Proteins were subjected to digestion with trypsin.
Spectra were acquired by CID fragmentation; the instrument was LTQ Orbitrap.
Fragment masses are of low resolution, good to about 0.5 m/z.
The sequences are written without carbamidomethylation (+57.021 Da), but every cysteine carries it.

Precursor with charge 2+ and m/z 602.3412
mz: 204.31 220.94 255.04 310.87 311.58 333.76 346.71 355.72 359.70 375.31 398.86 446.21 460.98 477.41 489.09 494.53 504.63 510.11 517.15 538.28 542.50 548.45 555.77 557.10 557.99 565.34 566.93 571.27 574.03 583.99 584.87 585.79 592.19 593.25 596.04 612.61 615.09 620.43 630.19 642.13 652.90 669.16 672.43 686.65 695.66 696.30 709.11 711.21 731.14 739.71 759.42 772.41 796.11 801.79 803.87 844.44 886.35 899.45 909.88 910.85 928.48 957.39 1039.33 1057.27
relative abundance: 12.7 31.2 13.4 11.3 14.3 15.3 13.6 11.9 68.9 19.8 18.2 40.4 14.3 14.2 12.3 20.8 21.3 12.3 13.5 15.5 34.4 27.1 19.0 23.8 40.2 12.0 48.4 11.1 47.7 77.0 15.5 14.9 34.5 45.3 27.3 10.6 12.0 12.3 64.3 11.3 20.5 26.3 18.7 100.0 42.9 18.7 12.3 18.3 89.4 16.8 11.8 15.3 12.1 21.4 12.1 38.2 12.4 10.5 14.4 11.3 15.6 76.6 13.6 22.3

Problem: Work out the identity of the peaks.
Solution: 446.21 (y4), 517.15 (y5 +A), 630.19 (y6 +I), 731.14 (y7 +T), 844.44 (y8 +L), 957.39 (y9 +I), 574.03 (b5), 928.48 (b9), 1057.27 (b10 +E), 669.16 (b6-H2O), 1039.33 (b10-H2O), 593.25 (precursor-H2O²⁺)

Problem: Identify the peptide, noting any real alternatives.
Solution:
#1 MDILTIAGLEK - 0.99

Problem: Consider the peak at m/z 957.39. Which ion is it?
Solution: The peak at m/z 957.39 is assigned to y9, which represents the last 9 residues (ILTIAGLEK), charge 1+.

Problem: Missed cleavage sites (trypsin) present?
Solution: Missed sites: 0.